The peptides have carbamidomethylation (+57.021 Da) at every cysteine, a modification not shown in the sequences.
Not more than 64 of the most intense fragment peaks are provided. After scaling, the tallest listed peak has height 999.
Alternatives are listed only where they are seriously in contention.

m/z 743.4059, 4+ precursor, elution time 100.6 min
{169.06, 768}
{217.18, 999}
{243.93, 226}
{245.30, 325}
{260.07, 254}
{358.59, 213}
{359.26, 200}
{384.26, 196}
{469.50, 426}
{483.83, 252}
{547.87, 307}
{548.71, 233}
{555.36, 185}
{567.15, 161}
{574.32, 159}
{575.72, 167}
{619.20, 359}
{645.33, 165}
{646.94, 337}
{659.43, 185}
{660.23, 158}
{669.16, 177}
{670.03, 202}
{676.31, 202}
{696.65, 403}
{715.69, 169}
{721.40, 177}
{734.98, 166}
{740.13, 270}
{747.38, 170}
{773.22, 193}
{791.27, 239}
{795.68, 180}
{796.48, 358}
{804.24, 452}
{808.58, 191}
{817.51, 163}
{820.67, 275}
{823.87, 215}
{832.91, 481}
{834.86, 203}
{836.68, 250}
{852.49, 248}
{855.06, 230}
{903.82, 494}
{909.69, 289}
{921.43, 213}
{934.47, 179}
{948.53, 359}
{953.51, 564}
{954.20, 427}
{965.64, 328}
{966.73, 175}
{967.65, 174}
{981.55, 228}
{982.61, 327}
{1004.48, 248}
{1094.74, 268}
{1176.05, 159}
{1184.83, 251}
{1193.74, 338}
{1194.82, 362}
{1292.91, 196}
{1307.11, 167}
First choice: LMEVLHELVDQGNTVVVIEHNLEVIK
Confidence: confident, 99%
Theoretical neutral mass: 2969.5896 Da
Precursor error: +1.6 ppm
Explained intensity: 41%
From protein: UvrABC system protein A (uvrA, A0A2N9ALM6)
Protein positions: 914-939
Protein's organism: Methylorubrum extorquens
Peak annotations:
a2: 217.18
b2: 245.30
y6^2: 358.59
y3: 359.26
y9^2: 547.87
y11^2: 646.94
y12^2: 696.65
b13^2: 740.13
y14^2: 804.24
y15^2: 832.91
b7: 852.49
y24^3: 909.69
y25^3: 953.51
y17^2: 954.20
b8: 965.64
b8 13C: 966.73
y8: 981.55
y9: 1094.74
y10: 1193.74
y11: 1292.91
b23^2: 1307.11

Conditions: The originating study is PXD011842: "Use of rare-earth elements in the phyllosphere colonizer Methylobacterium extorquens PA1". Sampled organism(s): Methylorubrum extorquens PA1. Sample conditions: strain: PA1; material: bacterial cells. Digestion of the proteins employed trypsin. Measured on Orbitrap Fusion (HCD). Fragments were measured at unit resolution, so match them within 0.5 m/z.